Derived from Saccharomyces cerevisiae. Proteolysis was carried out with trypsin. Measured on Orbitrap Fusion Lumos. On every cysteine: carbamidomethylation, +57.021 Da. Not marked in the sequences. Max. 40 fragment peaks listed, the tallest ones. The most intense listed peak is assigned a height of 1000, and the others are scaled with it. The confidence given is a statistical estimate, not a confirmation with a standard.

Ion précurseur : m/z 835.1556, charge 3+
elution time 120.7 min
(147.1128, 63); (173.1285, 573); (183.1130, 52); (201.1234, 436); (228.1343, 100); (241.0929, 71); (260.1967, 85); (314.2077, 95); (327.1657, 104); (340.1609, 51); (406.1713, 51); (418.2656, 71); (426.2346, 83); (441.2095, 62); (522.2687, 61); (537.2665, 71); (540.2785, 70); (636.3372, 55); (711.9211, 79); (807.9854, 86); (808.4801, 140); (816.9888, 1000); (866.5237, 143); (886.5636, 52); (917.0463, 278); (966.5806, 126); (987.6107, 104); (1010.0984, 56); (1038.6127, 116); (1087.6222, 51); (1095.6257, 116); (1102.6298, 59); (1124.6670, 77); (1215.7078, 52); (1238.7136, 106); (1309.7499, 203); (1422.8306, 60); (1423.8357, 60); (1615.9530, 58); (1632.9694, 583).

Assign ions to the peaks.
147.1128 y1 +K
260.1967 y2 +L
418.2656 y4 +GT
886.5636 y8
987.6107 y9 +T
1124.6670 y10 +H
1238.7136 y11 +N
1309.7499 y12 +A
1422.8306 y13 +I
711.9211 y13²⁺
1632.9694 y15 +PI
816.9888 y15²⁺
866.5237 y16²⁺ +V
917.0463 y17²⁺ +T
966.5806 y18²⁺ +V
1010.0984 y19²⁺ +S
1038.6127 y20²⁺ +G
1095.6257 y21²⁺ +N
201.1234 b2 +SI
314.2077 b3 +L
1615.9530 y15-NH3
807.9854 y15-H2O²⁺
808.4801 y15-NH3²⁺
183.1130 b2-H2O
173.1285 a2
228.1343 int LN
1423.8357 y13+i

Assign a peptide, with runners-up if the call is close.
* SILNGSVTVPIIANHTLEILGTLK (very high, 99%)

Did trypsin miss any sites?
No missed cleavages.

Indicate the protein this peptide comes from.
Glycerophosphocholine phosphodiesterase GDE1 (GDE1, Q02979), residues 820 to 843.

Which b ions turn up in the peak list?
b2 and b3.

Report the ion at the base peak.
The peak at m/z 816.9888 comes from y15²⁺, that is, the last 15 residues (PIIANHTLEILGTLK), charge 2+.